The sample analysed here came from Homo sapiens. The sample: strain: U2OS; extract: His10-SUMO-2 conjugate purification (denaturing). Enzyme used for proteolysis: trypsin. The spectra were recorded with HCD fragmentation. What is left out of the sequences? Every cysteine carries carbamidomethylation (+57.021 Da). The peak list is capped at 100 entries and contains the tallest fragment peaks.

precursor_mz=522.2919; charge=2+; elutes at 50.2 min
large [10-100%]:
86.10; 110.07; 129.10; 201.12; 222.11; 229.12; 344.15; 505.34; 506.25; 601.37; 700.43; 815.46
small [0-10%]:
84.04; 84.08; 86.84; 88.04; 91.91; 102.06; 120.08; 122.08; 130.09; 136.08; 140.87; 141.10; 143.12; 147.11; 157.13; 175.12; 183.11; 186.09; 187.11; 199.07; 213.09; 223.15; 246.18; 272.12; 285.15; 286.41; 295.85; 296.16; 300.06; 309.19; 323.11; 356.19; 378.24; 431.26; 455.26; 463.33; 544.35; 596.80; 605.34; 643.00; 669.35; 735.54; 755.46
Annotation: y1 = 147.11 | y2 = 246.18 | y4 = 431.26 | y5 = 544.35 | y6 = 601.37 | y7 = 700.43 | y8 = 815.46 | b2 = 229.12 | b3 = 344.15 | y1-18 = 129.10 | y1-17 = 130.09 | a1 = 88.04 | a2 = 201.12 | internal-NA = 186.09 | internal-DVG = 272.12 | internal-GIN = 285.15 | internal-GINA = 356.19 | K-17 immonium = 84.08 | L/I immonium = 86.10
Rank 1: DLDVGINAVK
Estimated confidence: 99%
Alternatives: -
Formula: C45H78N12O16; Matched intensity: 64%; Backbone bonds with an ion: 7 of 9; Residues whose order the peaks leave open: D1-L2, N7-A8